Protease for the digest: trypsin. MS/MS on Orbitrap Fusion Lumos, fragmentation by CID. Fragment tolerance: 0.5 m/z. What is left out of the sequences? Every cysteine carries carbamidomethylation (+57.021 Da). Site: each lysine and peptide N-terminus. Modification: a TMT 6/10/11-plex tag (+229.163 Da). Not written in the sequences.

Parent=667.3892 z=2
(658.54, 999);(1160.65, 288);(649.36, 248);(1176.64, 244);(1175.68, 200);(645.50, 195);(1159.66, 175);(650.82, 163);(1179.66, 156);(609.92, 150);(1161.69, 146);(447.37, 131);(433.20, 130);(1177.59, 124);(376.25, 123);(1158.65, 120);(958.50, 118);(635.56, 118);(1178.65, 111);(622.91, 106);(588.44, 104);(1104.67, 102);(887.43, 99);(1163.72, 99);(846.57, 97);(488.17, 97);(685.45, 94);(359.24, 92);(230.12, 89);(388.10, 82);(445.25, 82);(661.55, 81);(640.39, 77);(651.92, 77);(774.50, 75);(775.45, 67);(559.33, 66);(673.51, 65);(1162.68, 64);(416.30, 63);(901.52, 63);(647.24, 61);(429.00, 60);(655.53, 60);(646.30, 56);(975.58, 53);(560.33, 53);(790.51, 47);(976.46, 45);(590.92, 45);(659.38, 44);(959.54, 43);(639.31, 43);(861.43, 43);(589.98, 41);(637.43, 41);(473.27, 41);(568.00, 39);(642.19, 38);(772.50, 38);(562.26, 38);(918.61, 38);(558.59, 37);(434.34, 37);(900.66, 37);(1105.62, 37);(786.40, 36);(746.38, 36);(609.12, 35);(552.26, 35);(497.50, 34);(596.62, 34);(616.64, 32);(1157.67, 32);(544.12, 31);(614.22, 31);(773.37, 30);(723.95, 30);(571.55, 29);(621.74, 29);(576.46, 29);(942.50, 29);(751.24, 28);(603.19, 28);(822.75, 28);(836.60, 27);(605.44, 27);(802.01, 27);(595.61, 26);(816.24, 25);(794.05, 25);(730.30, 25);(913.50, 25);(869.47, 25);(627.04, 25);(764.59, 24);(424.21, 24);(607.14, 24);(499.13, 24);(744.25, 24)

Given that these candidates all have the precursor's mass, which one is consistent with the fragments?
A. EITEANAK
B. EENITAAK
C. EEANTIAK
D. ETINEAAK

Answer: C
Match counts for b and y ions: 8 for A, 10 for B, 16 for C and 9 for D.

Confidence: firm, 99%
Peak labels: {"359.24": "b1+", "376.25": "y1+", "447.37": "y2+", "488.17": "b2+", "559.33": "b3+", "658.54": "prec-H2O++", "661.55": "y4+", "746.38": "a5+", "774.50": "b5+", "846.57": "y6+", "869.47": "b6-H2O+", "887.43": "b6+", "958.50": "b7+", "959.54": "b7+ iso1", "975.58": "y7+"}